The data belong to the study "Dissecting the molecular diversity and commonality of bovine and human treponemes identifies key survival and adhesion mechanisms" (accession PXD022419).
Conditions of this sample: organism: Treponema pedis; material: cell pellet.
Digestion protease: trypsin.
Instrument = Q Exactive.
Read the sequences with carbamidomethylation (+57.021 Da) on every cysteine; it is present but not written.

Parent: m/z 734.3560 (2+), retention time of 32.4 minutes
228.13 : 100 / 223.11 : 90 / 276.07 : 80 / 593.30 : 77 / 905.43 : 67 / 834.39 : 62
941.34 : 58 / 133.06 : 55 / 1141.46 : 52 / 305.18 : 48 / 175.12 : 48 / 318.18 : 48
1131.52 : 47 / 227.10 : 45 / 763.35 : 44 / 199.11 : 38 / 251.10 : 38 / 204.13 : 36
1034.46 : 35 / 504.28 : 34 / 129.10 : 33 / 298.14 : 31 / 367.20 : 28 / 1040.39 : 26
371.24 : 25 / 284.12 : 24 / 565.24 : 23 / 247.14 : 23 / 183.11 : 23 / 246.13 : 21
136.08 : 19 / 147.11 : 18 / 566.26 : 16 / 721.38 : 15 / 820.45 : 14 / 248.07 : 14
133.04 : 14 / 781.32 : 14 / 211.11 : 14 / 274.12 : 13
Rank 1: DCVCIVKPEYGK
Estimated confidence: high, 99%
Other possibilities: none
Calculated monoisotopic mass: 1466.6898 Da
Mass error: +5.2 ppm
Share of listed intensity explained: 23%
Bonds covered: 7 of 11
Protein: Trypsin domain-containing protein (TPE_2799, S6A5D3)
Precursor neutral mass: 1466.697 Da
Matched peaks:
129.10,y1-H2O+
133.04,imm(C(cam))
136.08,imm(Y)
147.11,y1+
204.13,y2+
248.07,a2+
276.07,b2+
367.20,y3+
593.30,y5+
721.38,y6+
820.45,y7+